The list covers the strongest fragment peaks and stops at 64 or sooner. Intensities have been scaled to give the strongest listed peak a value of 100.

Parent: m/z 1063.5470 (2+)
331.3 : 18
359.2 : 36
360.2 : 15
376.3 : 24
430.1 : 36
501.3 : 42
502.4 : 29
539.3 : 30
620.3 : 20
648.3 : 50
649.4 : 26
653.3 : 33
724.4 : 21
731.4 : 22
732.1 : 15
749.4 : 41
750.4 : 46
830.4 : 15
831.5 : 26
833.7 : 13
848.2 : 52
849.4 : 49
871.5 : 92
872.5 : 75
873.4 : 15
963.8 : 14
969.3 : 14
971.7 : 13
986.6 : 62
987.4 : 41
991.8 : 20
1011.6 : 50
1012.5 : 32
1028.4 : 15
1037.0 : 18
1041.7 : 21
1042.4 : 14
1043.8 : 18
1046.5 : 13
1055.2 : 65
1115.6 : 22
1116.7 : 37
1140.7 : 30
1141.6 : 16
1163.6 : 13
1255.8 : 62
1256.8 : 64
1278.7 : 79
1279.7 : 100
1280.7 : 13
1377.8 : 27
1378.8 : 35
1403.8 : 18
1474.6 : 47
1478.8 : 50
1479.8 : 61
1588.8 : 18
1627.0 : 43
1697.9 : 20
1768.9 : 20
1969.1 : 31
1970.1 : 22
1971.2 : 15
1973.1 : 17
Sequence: (tmt)-EAAFTVYEDFANYK(tmt)
Assignment confidence: 0.99
Formula: C94[13C]8H146N18[15N]2O29
Monoisotopic mass: 2125.0774 Da
Cleavages seen: 13 of 13
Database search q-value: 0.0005
Taxon: Paratrimastix pyriformis
Neutral mass: 2125.079 Da
Order not fixed by the main ion series: none
Identified fragments: 376.3 = y1; 539.3 = y2; 653.3 = y3; 724.4 = y4; 871.5 = y5; 986.6 = y6; 1115.6 = y7; 1278.7 = y8; 1377.8 = y9; 1478.8 = y10; 359.2 = b1; 430.1 = b2; 501.3 = b3; 648.3 = b4; 749.4 = b5; 1011.6 = b7; 1140.7 = b8; 1255.8 = b9; 731.4 = b5-H2O; 830.4 = b6-H2O; 331.3 = a1; 620.3 = a4; 649.4 = b4 isotope; 987.4 = y6 isotope; 1012.5 = b7 isotope; 1141.6 = b8 isotope

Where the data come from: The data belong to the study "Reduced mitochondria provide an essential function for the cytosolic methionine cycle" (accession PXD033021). Derived from Paratrimastix pyriformis. Recorded for this sample: material: cells; tmt channels: differential centrifugation subcellular fractions (LOPIT). Peptides were generated by digestion with trypsin. These are CID spectra acquired on Orbitrap Fusion. Fragments were measured at unit resolution, so match them within 0.5 m/z.